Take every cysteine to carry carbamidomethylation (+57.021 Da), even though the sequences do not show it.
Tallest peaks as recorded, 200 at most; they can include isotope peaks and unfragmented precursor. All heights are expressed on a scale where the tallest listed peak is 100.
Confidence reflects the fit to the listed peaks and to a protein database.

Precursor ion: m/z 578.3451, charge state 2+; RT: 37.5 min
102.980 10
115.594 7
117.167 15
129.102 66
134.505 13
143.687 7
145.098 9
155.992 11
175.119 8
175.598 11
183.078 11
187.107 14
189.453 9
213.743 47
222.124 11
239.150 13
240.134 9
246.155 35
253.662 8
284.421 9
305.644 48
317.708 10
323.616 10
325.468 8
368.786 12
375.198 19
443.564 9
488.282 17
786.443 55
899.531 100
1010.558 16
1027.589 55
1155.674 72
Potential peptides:
- KQIQK(+42.01)LEAR | 50%
- KQLQK(+42.01)LEAR | 50%
I/L variants: identical fragment masses.
Ions assigned (best match): y1 = 175.119, y2 = 246.155, y3 = 375.198, y4 = 488.282, y6 = 786.443, y7 = 899.531, y8 = 1027.589, y8-NH3 = 1010.558, b2-H2O = 239.150, b2-NH3 = 240.134

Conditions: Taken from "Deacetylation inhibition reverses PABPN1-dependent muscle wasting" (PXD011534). Sample: Mus musculus. Conditions of this sample: genotype: PABPN1 knockdown (shRNA); extract: acetyl-lysine peptide enrichment. The proteins had been digested by trypsin. The peptides were measured on Q Exactive.